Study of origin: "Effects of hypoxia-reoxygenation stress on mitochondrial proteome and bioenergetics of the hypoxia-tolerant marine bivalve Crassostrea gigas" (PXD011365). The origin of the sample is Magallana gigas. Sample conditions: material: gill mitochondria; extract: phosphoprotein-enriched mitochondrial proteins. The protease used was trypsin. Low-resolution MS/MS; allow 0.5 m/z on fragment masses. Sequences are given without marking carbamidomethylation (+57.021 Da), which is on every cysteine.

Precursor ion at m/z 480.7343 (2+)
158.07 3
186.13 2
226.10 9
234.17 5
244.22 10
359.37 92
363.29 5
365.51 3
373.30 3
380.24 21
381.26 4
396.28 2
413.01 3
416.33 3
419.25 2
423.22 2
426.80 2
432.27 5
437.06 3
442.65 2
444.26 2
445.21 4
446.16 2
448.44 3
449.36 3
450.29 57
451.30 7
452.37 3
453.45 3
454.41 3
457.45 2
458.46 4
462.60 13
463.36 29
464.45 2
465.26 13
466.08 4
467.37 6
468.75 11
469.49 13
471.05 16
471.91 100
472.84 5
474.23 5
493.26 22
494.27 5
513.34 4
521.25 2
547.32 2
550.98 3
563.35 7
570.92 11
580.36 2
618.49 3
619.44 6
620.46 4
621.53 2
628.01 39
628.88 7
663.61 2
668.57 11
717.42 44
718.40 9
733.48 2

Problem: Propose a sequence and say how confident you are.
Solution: ENPGLSESK
Estimated probability: 0.99

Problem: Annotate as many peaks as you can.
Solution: [(471.91, "p-18^2"), (359.37, "y7^2"), (450.29, "y4"), (717.42, "y7"), (493.26, "b5-18"), (380.24, "b4-18"), (244.22, "b2"), (718.40, "y7+i"), (226.10, "b2-18"), (563.35, "y5"), (451.30, "y4+i"), (234.17, "y2"), (432.27, "y4-18"), (363.29, "y3"), (580.36, "b6-18")]

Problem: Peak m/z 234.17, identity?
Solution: At m/z 234.17: y2, corresponding to the last 2 residues (SK), charge 1+.

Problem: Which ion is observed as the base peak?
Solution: The annotation at m/z 471.91 is p-18^2, which stands for the whole peptide after loss of water.

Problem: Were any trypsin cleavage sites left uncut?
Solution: None.